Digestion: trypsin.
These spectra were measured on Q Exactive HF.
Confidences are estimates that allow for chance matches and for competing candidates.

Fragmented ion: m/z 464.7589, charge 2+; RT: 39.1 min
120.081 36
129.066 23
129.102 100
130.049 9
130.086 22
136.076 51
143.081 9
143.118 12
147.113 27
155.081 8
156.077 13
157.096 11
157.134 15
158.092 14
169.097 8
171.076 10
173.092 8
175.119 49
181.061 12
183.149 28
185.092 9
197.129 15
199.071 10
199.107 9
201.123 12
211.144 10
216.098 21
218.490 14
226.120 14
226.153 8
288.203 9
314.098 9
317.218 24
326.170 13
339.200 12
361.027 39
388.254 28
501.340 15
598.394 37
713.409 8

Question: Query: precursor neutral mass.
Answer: 927.503 Da, obtained as 2 × (m/z − 1.00728).

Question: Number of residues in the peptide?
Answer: 9 amino acid residues.

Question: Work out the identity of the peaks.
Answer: y1 = 147.113; y3 = 317.218; y4 = 388.254; y5 = 501.340; y6 = 598.394; b2 = 216.098; y1-H2O = 129.102; y1-NH3 = 130.086; b2-NH3 = 199.071; b3-NH3 = 314.098; DPI internal = 326.170; PIAG internal = 339.200

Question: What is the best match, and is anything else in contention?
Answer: TNDPIAGLK
Confidence: 99%

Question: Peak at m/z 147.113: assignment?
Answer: The signal at m/z 147.113 is annotated y1: the last residue (K), charge 1+.

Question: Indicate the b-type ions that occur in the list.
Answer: b2.

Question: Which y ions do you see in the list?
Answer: y1, y3, y4, y5 and y6.

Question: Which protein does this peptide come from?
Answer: Pyruvate dehydrogenase E1 component subunit alpha (ABL_02800, A0A100ICN3, Aspergillus niger), residues 545 to 553 (not unique: other genes encoding it, 7).